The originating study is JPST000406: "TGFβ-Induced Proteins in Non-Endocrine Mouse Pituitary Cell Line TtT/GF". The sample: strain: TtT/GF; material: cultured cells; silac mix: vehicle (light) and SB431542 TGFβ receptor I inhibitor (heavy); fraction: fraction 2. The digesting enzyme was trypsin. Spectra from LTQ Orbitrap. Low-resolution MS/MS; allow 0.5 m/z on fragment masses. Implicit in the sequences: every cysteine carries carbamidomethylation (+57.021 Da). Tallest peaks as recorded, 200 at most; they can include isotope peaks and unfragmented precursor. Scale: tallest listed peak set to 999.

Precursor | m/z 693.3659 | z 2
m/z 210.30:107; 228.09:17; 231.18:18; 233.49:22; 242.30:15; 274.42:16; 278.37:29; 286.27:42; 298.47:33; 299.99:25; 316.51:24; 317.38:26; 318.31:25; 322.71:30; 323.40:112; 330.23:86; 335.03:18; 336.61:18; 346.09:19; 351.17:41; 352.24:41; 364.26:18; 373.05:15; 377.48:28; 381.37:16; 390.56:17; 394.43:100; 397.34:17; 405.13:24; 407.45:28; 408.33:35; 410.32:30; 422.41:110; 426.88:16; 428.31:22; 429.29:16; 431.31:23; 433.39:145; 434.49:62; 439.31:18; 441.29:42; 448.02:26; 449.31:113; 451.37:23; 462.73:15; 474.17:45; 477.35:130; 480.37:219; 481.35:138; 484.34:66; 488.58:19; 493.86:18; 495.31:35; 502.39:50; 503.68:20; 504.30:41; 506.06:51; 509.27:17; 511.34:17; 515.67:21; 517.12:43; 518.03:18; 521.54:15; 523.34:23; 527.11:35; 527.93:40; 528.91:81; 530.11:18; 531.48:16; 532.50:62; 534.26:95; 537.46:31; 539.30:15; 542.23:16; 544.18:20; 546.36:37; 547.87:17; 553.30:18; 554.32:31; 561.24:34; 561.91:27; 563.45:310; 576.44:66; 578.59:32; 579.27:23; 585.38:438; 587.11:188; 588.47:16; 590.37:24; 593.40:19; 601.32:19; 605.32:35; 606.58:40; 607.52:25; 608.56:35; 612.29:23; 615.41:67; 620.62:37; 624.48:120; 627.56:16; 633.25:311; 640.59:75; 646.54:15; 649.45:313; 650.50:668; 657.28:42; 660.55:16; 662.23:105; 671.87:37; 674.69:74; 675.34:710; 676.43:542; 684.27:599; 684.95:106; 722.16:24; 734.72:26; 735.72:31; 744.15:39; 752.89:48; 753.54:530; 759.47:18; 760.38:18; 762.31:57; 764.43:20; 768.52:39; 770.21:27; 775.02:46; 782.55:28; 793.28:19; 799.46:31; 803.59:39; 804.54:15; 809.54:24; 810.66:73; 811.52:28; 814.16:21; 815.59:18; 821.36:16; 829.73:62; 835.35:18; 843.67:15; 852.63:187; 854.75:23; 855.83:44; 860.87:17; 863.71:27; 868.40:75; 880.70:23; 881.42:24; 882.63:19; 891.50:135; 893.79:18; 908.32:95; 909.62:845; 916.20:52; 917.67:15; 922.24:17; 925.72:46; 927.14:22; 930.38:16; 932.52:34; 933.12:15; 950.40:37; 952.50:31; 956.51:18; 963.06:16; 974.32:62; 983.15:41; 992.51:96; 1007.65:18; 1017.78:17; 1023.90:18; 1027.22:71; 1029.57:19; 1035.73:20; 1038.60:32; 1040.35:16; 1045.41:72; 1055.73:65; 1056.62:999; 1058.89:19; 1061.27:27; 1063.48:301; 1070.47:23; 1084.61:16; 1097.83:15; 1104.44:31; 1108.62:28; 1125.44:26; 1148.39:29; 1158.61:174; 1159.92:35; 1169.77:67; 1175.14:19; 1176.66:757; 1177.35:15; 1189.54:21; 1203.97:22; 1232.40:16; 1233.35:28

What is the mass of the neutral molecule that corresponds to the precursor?
A neutral mass of 1384.717 Da follows from (m/z − 1.00728) × 2.

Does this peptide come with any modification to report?
Yes, the peptide is modified: a heavy SILAC label on K13.

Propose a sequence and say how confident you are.
TDIFGVEETAIGK[Label:13C(6)] (confident)

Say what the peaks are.
m/z 210.30: y2
m/z 323.40: y3
m/z 330.23: b3
m/z 394.43: y4
m/z 449.31: a4
m/z 477.35: b4
m/z 528.91: y10++
m/z 534.26: b5
m/z 585.38: y11++
m/z 615.41: b6-H2O
m/z 624.48: y6
m/z 684.27: parent-H2O++
m/z 753.54: y7
m/z 852.63: y8
m/z 891.50: b8
m/z 909.62: y9
m/z 992.51: b9
m/z 1056.62: y10
m/z 1063.48: b10
m/z 1158.61: b11-H2O
m/z 1169.77: y11
m/z 1176.66: b11